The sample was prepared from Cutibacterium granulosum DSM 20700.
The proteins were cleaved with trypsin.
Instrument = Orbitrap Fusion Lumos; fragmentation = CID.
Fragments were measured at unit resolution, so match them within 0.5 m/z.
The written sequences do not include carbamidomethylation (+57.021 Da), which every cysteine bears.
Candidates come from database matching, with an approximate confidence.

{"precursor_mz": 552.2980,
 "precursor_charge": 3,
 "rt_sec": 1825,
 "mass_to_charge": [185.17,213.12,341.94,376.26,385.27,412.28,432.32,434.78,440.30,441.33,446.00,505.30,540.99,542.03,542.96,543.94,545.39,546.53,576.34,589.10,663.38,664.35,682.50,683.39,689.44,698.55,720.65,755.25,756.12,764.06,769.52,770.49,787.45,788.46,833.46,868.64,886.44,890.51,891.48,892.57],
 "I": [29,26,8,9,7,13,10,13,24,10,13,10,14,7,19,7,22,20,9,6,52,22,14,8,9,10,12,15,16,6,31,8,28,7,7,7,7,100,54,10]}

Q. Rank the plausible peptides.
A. {"GSADDKGGVVSHLTALK": 0.99}

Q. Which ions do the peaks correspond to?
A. 769.52 y7, 787.45 b9, 545.39 y5, 756.12 y15 2+, 755.25 b16 2+, 682.50 y6, 434.78 y8 2+ or b10-H2O 2+, 720.65 y14 2+, 698.55 b15 2+, 432.32 y4, 689.44 b15-H2O 2+, 770.49 y7 isotope, 341.94 y6 2+, 788.46 b9 isotope, 868.64 y8, 886.44 b10

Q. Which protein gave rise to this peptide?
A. Peptidase M20 dimerisation domain-containing protein (L860_00695, A0A9X5LVP6), residues 121 to 137 (shared; other genes: 1).

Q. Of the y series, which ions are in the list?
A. y4, y5, y6, y7, y8, y14 and y15.

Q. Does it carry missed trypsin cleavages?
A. missed=1; after K6.